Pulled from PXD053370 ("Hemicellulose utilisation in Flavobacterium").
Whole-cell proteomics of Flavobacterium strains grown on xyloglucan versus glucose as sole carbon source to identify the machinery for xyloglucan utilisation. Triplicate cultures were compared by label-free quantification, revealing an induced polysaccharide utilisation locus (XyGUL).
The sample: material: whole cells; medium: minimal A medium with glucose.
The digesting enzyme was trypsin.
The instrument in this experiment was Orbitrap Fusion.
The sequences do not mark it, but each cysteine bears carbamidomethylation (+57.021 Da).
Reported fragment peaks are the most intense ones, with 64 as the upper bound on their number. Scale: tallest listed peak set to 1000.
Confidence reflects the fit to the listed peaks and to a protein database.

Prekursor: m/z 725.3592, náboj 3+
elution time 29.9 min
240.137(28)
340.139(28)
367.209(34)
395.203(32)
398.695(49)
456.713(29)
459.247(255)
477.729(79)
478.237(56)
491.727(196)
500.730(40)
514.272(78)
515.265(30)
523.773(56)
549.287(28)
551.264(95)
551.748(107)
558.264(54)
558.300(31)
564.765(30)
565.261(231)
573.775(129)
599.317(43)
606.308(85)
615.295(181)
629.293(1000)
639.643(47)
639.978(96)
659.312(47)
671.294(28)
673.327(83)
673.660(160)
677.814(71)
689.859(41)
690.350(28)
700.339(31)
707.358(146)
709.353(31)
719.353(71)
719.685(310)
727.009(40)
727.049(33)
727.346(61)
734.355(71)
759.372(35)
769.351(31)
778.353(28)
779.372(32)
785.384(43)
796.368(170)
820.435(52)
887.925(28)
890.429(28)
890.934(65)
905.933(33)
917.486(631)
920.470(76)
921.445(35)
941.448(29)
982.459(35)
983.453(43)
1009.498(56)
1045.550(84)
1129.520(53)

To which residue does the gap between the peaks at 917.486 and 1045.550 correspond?
They sit 128.064 apart, and that matches glutamine (Q) (residue mass 128.059).

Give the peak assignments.
549.287 y5 | 606.308 y6 +G | 707.358 y7 +T | 820.435 y8 +L | 917.486 y9 +P | 459.247 y9++ | 1045.550 y10 +Q | 689.859 y12++ +WF | 890.429 y15++ +YTH | 639.643 y16+++ +H | 1009.498 y17++ +T | 673.327 y17+++ | 395.203 b4 | 558.264 b5 +Y | 659.312 b6 +T | 796.368 b7 +H | 398.695 b7++ | 982.459 b8 +W | 491.727 b8++ | 1129.520 b9 +F | 565.261 b9++ | 629.293 b10++ +Q | 677.814 b11++ +P | 734.355 b12++ +L | 514.272 y10-H2O++ | 240.137 b3-H2O | 778.353 b7-H2O | 905.933 b16-NH3++ | 941.448 b17-NH3++ | 367.209 a4 | 719.353 p-H2O+++ | 719.685 p-NH3+++ | 639.978 y16+++ iso1 | 673.660 y17+++ iso1

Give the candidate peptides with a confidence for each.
{"GVTHYTHWFQPLTGTTAEK": "almost certain"}